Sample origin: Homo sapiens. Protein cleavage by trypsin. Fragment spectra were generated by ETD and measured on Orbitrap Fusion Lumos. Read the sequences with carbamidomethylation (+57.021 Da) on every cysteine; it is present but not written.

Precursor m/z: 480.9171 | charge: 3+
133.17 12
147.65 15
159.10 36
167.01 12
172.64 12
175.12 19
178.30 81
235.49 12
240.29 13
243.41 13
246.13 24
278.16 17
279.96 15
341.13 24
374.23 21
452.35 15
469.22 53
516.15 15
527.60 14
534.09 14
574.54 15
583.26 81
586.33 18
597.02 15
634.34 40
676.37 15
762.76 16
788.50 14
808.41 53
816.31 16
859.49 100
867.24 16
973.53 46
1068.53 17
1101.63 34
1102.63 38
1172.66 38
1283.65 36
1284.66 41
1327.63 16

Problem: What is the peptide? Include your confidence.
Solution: YCKNKPYPKSR [99%]

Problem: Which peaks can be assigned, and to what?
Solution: y1 +R at 175.12, z1 +R at 159.10, z2 +S at 246.13, z3 +K at 374.23, z5 +YP at 634.34, z7 +KP at 859.49, z8 +N at 973.53, z9 +K at 1101.63, c2 +YC at 341.13, c3 +K at 469.22, c4 +N at 583.26, c6 +KP at 808.41, c8 +YP at 1068.53, c10 +KS at 1283.65, z9+H at 1102.63, c10 iso1 at 1284.66

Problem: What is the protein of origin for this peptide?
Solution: Ribosomal protein uL16-like (RPL10L, Q96L21), residues 11 to 21 (other genes whose proteins hold it: 1).

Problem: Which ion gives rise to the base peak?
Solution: The signal at m/z 859.49 corresponds to z7, namely the last 7 residues (KPYPKSR), charge 1+.

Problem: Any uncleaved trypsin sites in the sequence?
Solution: Total missed: 2 (after K3 and K9).